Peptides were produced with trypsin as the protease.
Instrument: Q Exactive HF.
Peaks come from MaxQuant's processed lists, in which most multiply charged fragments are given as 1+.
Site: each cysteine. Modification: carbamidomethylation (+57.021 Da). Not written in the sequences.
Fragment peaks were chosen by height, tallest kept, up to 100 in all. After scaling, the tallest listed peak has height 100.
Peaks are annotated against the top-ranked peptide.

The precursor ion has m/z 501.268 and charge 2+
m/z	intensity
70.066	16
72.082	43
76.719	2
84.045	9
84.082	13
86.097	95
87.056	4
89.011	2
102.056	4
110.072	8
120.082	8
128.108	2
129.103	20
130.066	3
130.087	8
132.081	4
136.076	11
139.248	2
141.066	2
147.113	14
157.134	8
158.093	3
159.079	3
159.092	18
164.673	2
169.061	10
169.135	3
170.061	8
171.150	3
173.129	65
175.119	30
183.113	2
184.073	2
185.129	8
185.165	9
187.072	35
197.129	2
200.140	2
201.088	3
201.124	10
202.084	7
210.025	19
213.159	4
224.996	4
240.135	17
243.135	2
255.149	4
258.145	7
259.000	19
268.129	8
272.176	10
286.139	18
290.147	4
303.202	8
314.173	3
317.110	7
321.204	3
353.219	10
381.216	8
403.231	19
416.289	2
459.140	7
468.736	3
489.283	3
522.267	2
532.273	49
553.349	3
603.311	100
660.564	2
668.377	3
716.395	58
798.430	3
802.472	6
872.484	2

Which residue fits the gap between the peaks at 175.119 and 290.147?
The residue mass of aspartate (D) is 115.027, which matches the gap of 115.028.

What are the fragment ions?
imm V 72.082; imm E-H2O 84.045; imm L/I 86.097; a1 102.056; LA-CO internal 157.134; y1-NH3 158.093; a2 159.079; b2-H2O 169.061; y1 175.119; LA internal 185.129; VL-CO internal 185.165; b2 187.072; AE internal 201.088; VL internal 213.159; EL internal 243.135; a3 258.145; b3-H2O 268.129; b3 286.139; y2 290.147; LAE internal 314.173; b4-H2O 381.216; y3 403.231; y4 532.273; y5 603.311; y6 716.395; y7-NH3 798.430; y8 872.484

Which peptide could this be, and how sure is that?
EGVLAELDR
Match probability: 99%

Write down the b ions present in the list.
b2 and b3.

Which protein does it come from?
RmlD-like substrate binding domain-containing protein (BJF96_g747, A0A2J8CJV0), residues 52 to 60.